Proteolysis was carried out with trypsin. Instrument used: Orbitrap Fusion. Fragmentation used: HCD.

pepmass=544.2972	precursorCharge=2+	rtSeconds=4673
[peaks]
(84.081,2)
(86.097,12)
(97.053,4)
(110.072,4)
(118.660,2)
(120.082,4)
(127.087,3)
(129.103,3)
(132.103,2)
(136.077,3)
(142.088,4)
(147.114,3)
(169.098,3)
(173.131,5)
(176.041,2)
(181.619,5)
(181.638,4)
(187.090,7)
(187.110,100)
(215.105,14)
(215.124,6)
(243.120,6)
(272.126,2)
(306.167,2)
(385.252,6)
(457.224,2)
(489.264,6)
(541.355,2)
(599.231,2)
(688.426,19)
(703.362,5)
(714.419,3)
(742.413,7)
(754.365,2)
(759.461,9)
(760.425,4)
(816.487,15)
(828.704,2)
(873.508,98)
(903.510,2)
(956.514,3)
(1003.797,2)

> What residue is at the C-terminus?
Leucine or isoleucine, i.e. L/I.

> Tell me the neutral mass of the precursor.
Applying (m/z − 1.00728) × 2 yields 1086.580 Da.

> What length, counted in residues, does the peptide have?
11 amino acid residues.

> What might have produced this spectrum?
DVGGAFRPGVL (confident)

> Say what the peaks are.
132.103 = y1; 385.252 = y4; 541.355 = y5; 688.426 = y6; 759.461 = y7; 816.487 = y8; 873.508 = y9; 215.105 = b2; 272.126 = b3; 703.362 = b7; 956.514 = b10; 187.110 = a2; 86.097 = Imm-L/I; 120.082 = Imm-F